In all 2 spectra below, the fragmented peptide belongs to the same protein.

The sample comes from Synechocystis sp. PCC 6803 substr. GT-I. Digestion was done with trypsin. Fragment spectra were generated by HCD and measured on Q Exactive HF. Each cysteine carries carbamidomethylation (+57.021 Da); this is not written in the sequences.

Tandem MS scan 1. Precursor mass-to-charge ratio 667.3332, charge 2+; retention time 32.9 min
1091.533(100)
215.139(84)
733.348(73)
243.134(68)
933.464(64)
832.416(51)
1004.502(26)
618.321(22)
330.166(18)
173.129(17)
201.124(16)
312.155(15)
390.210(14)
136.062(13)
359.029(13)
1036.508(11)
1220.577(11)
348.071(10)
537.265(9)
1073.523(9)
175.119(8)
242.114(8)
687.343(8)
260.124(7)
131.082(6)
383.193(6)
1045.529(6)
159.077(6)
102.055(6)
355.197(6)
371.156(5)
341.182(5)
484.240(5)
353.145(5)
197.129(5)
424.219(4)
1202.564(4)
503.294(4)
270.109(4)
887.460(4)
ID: LESATVDS[+27.9949]LGSAR
P(correct): 90%
Assigned peaks:
175.12  y1
390.21  y4
503.29  y5
618.32  y6
733.35  y7
832.42  y8
933.46  y9
1004.50  y10
1091.53  y11
1220.58  y12
243.13  b2
330.17  b3
1073.52  y11-18
537.27  y11-18(2+)
1202.56  y12-18
312.16  b3-18
383.19  b4-18
484.24  b5-18
215.14  a2
131.08  internal-SA-28
159.08  internal-SA
173.13  internal-TV-28
201.12  internal-TV
242.11  internal-SAT-18
260.12  internal-SAT
102.06  imm. E

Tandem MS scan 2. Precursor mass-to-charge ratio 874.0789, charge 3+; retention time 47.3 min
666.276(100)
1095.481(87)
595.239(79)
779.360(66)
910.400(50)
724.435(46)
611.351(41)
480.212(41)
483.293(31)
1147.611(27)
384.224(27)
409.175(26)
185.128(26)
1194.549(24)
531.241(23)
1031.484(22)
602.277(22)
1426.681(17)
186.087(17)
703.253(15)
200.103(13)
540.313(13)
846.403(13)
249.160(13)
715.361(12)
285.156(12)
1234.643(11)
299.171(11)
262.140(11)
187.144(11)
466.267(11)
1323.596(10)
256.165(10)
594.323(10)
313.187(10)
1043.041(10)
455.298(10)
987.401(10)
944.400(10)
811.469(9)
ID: AIAQVGAISAGNDEEVGQMIAN[+0.9840]AM[+15.9949]DK
P(correct): 99%
Assigned peaks:
262.14  y2
409.18  y3
480.21  y4
595.24  y5
666.28  y6
779.36  y7
910.40  y8
1095.48  y10
1194.55  y11
1323.60  y12
185.13  b2
256.17  b3
384.22  b4
483.29  b5
540.31  b6
611.35  b7
724.44  b8
811.47  b9
1426.68  b15
531.24  y5-64
602.28  y6-64
715.36  y7-64
846.40  y8-64
1031.48  y10-64
466.27  b5-17
594.32  b7-17
455.30  a5
186.09  internal-GQ
200.10  internal-AQ
285.16  internal-QVG
299.17  internal-AQV
313.19  internal-IAQ

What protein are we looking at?
Chaperonin GroEL 1 (groEL1, Q05972).

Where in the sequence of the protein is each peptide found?
AIAQVGAISAGNDEEVGQMIANAMDK (142-167), LESATVDSLGSAR (308-320).

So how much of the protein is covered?
covered=39; length=541 residues; coverage=7%